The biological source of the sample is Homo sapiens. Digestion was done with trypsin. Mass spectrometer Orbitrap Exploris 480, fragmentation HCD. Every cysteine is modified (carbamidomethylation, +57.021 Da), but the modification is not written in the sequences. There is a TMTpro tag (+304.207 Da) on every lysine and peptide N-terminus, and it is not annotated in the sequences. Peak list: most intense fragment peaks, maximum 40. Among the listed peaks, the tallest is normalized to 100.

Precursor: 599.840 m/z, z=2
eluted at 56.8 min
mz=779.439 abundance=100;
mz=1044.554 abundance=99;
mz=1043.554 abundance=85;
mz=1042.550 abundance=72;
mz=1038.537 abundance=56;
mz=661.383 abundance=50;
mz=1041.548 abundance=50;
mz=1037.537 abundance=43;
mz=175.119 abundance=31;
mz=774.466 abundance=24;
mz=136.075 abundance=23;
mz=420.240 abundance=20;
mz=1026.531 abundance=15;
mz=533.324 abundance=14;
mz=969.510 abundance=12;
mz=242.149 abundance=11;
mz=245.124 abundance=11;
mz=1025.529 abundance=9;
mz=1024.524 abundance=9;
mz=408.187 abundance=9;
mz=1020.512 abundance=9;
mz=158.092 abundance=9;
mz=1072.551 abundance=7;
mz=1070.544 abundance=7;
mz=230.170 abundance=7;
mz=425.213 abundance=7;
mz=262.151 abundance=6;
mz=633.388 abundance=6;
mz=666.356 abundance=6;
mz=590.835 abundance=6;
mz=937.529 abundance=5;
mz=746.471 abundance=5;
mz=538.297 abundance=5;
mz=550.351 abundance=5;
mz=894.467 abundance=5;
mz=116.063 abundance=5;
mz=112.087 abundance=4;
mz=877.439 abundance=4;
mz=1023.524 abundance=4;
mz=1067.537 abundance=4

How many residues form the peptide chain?
7 residues.

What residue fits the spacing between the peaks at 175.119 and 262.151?
Measured gap 87.032 versus residue mass 87.032: a match to serine (S).

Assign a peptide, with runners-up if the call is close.
DLQIYSR
Estimated probability: 99%

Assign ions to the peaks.
175.119: y1; 262.151: y2; 425.213: y3; 538.297: y4; 666.356: y5; 779.439: y6; 420.240: b1; 533.324: b2; 661.383: b3; 774.466: b4; 937.529: b5; 158.092: y1-NH3; 245.124: y2-NH3; 408.187: y3-NH3; 633.388: a3; 746.471: a4; 590.835: precursor-H2O 2+; 112.087: immonium R-NH3; 136.075: immonium Y

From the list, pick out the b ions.
b1, b2, b3, b4 and b5.